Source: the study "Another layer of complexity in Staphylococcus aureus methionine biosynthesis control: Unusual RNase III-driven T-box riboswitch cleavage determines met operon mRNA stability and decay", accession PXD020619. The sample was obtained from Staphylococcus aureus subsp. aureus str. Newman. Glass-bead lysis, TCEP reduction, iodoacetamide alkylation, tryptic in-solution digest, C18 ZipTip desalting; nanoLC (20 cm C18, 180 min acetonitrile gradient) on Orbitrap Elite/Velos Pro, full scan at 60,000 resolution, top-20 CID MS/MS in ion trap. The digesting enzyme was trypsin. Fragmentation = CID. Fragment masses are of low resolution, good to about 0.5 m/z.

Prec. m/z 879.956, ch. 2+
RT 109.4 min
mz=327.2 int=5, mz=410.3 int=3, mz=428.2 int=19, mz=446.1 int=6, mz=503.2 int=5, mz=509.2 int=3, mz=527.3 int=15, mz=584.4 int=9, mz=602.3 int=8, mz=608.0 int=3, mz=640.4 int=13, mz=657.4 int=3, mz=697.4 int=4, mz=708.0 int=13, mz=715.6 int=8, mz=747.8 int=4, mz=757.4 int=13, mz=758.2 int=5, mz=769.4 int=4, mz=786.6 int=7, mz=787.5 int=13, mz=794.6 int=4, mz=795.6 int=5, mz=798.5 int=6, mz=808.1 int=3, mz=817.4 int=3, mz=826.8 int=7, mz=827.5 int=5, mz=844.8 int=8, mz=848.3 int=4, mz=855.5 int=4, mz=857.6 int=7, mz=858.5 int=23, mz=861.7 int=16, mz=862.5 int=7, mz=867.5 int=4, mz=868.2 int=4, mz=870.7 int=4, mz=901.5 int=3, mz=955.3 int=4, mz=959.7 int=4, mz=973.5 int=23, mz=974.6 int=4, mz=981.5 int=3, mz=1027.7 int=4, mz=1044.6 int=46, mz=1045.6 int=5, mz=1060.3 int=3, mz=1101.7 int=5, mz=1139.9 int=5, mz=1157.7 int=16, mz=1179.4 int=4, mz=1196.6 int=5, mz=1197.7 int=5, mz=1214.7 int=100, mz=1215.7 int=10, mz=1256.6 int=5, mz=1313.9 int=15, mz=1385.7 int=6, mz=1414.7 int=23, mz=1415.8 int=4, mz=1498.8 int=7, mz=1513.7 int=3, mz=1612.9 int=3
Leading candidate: [+57.0215]-STVTVGLADAFHELNK, probability 85% or other, probability 15%
Matched intensity: 76%
Neutral mass: 1757.897 Da
Marked peaks: 327.2 = b3-H2O, 428.2 = b4-H2O, 503.2 = y4, 527.3 = b5-H2O, 584.4 = b6-H2O, 602.3 = b6, 608.0 = y11²⁺, 640.4 = y5, 657.4 = y12²⁺, 697.4 = b7-H2O, 708.0 = y13²⁺, 715.6 = b7, 757.4 = y14²⁺, 786.6 = b8, 787.5 = y6, 808.1 = y15²⁺, 858.5 = y7, 901.5 = b9, 973.5 = y8, 974.6 = y8 13C, 1044.6 = y9, 1045.6 = y9 13C, 1101.7 = b11-H2O, 1157.7 = y10, 1196.6 = y11-H2O, 1197.7 = y11-NH3, 1214.7 = y11, 1215.7 = y11 13C, 1256.6 = b12, 1313.9 = y12, 1385.7 = b13, 1414.7 = y13, 1415.8 = y13 13C, 1498.8 = b14, 1612.9 = b15